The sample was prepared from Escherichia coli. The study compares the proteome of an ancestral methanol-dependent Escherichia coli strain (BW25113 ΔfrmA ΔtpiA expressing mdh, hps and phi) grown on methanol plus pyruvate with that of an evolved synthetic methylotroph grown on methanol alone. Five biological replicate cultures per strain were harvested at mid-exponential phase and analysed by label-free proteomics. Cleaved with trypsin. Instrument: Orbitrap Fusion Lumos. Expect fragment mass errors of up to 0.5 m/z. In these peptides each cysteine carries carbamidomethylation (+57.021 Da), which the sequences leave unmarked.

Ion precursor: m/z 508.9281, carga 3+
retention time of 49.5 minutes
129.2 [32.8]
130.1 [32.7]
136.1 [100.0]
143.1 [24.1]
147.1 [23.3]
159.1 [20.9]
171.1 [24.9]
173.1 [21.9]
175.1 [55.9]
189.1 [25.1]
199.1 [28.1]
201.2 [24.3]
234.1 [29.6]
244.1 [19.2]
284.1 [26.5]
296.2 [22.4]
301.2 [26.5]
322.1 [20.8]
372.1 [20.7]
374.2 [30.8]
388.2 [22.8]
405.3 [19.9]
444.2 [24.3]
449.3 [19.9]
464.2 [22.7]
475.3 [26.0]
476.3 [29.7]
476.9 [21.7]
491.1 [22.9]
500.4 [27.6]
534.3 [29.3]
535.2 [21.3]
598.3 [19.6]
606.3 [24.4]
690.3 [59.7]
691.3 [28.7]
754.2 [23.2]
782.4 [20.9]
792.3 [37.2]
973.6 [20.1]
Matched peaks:
147.1 y1
159.1 y3++
374.2 y4
244.1 y5++
782.4 y8
143.1 b1
606.3 b4
372.1 b5++
690.3 b12++
129.2 y1-H2O
136.1 immonium Y
Sequences that fit:
1. (carb)-VYYHHTGHIGGIK	fairly high, 85%
2. other	very low, 15%
Mods: carbamylation on the N-terminus
Molecular formula: C70H101N21O18
Calculated mass: 1523.7633 Da
Precursor mass error: -0.6 ppm
Backbone bonds with an ion: 7 of 12
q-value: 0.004
Species: Escherichia coli
Residues whose order the peaks leave open: Y2-H4, T6-H8, G11-I12